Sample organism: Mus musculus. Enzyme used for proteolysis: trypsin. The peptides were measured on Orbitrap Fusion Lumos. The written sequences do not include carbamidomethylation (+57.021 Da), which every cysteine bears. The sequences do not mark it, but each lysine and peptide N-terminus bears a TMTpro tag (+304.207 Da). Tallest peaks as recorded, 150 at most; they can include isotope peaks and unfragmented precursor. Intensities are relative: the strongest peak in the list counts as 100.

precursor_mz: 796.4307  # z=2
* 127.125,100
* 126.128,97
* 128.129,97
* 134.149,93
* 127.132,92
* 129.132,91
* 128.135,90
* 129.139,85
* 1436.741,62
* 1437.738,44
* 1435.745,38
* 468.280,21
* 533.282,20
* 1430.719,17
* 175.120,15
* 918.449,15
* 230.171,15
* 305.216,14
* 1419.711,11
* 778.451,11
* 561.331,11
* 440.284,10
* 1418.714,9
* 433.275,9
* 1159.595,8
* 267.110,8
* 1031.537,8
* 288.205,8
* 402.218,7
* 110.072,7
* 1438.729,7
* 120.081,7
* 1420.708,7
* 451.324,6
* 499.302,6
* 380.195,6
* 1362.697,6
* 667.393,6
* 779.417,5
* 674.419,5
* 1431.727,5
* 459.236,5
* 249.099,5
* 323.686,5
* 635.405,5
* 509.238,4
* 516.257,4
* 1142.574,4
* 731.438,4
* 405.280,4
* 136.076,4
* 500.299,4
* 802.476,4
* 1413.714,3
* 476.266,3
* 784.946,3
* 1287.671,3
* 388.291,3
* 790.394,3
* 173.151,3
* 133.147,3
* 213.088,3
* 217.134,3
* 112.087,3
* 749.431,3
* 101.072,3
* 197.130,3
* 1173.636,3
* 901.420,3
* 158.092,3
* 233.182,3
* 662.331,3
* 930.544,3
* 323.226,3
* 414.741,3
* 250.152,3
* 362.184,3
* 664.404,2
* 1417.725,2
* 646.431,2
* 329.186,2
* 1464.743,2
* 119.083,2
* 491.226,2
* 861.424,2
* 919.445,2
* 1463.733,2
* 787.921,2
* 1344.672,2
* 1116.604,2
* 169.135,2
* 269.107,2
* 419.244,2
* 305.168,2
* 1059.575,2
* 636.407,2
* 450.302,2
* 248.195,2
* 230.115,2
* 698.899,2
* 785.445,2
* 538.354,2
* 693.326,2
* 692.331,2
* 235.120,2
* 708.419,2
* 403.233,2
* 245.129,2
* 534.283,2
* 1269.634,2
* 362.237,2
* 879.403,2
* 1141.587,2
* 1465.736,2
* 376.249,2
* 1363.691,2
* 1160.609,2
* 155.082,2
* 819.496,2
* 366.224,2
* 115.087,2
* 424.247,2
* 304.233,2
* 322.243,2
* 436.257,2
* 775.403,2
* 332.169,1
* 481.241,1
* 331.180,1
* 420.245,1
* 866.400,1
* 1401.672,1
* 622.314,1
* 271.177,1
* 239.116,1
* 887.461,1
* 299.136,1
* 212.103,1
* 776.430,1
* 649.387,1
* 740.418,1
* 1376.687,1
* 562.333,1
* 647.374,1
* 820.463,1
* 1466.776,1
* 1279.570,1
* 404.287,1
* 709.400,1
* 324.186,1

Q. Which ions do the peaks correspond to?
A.
| m/z | ion |
|---|---|
| 175.120 | y1 |
| 419.244 | y3 |
| 476.266 | y4 |
| 533.282 | y5 |
| 662.331 | y6 |
| 790.394 | y7 |
| 861.424 | y8 |
| 918.449 | y9 |
| 1031.537 | y10 |
| 1159.595 | y11 |
| 433.275 | b1 |
| 561.331 | b2 |
| 674.419 | b3 |
| 731.438 | b4 |
| 802.476 | b5 |
| 930.544 | b6 |
| 1059.575 | b7 |
| 1116.604 | b8 |
| 1173.636 | b9 |
| 1417.725 | b11 |
| 158.092 | y1-17 |
| 305.168 | y2-17 |
| 402.218 | y3-17 |
| 459.236 | y4-17 |
| 516.257 | y5-17 |
| 901.420 | y9-17 |
| 1141.587 | y11-18 |
| 1142.574 | y11-17 |
| 405.280 | a1 |
| 646.431 | a3 |
| 787.921 | parent-17^2+ |
| 212.103 | internal GGP |
| 101.072 | imm(Q) |
| 112.087 | imm(R-17) |
| 120.081 | imm(F) |
| 305.216 | whole tag |
| 126.128 | reporter ion |
| 127.125 | reporter ion |
| 127.132 | reporter ion |
| 128.129 | reporter ion |
| 128.135 | reporter ion |
| 129.132 | reporter ion |
| 129.139 | reporter ion |
| 133.147 | reporter ion |
| 134.149 | reporter ion |
| 534.283 | y5 13C |
| 562.333 | b2 13C |
| 919.445 | y9 13C |
| 1160.609 | y11 13C |

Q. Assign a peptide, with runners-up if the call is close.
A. QQIGAQEGGPFR
Confidence: almost certain

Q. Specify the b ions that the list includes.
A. b1, b2, b3, b4, b5, b6, b7, b8, b9 and b11.